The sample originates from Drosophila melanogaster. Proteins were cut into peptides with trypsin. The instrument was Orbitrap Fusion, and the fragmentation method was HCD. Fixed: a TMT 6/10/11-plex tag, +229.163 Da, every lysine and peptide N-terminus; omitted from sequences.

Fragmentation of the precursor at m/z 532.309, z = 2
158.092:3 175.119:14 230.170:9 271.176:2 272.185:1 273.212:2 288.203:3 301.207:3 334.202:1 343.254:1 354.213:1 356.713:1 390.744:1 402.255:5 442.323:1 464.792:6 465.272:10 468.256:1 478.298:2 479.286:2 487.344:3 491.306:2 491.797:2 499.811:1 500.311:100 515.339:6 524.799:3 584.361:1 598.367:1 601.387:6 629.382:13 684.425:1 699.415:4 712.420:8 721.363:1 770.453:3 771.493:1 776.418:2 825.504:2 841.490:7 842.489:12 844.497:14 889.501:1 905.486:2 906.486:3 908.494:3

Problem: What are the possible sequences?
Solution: ATINM[Oxidation]LR (very high)

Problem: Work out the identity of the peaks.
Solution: prec-CH4SO 2+ = 500.311, y1 = 175.119, b4 = 629.382, tag ion = 230.170, b5-CH4SO = 712.420, b3 = 515.339, a4 = 601.387, b2 = 402.255, y6-CH4SO = 699.415, b1 = 301.207, y1-NH3 = 158.092, y2 = 288.203, a3 = 487.344, y2-NH3 = 271.176, a1 = 273.212, b6-CH4SO = 825.504, b5 = 776.418, y5-CH4SO = 598.367, b6 = 889.501